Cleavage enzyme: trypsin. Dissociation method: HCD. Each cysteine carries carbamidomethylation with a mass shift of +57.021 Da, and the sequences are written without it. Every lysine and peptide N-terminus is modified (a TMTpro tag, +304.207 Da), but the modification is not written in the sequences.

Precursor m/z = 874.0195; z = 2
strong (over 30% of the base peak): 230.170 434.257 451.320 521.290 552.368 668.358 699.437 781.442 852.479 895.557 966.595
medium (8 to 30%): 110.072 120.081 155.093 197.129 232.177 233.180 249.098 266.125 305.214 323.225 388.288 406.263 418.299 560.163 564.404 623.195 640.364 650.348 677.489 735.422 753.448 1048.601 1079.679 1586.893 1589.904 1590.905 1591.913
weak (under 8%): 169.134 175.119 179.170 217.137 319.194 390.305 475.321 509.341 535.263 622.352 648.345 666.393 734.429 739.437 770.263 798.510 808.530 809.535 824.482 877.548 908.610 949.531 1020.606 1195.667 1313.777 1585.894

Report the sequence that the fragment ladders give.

For precursor m/z 874.0195 and charge 2+: neutral mass 1746.024 Da.

y series, reading in from the C-terminus, initial value water plus a proton (19.018):
y1 451.320: +432.302 = K(+304.21)
y2 552.368: +101.048 = T
y3 699.437: +147.069 = F
y4 798.510: +99.073 = V
y5 895.557: +97.047 = P
y6 966.595: +71.038 = A
y7 1079.679: +113.084 = L/I
y9 1313.777: +234.098 = possibly A + Y, or F + S, or H + P
Whole peptide (MH+) minus the last y ion: 433.25 = E with the terminal +304.21

Beginning at a proton (1.007), read the b ions from the N-terminus:
b1 434.257: +433.250 = E with the terminal +304.21
b2 521.290: +87.033 = S
b3 668.358: +147.068 = F
b4 781.442: +113.084 = L/I
b5 852.479: +71.037 = A
b6 949.531: +97.052 = P
b7 1048.601: +99.070 = V
b8 1195.667: +147.066 = F
Last b -> MH+ - H2O (whole peptide): 533.35 = possibly K(+304.21) + T

The sequence assigned to this spectrum is ESFLAPVFTK, and its computed mass is 1746.021 Da. Telling L from I takes more than these masses.

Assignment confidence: secure, 99%
Fragment ions:
451.320 → y1+
552.368 → y2+
699.437 → y3+
798.510 → y4+
895.557 → y5+
966.595 → y6+
1079.679 → y7+
1313.777 → y9+
434.257 → b1+
521.290 → b2+
668.358 → b3+
781.442 → b4+
852.479 → b5+
949.531 → b6+
1048.601 → b7+
1195.667 → b8+
877.548 → y5-H2O+
650.348 → b3-H2O+
406.263 → a1+
640.364 → a3+
753.448 → a4+
824.482 → a5+
1020.606 → a7+
169.134 → int. PV-CO
197.129 → int. PV
120.081 → F immonium
305.214 → whole tag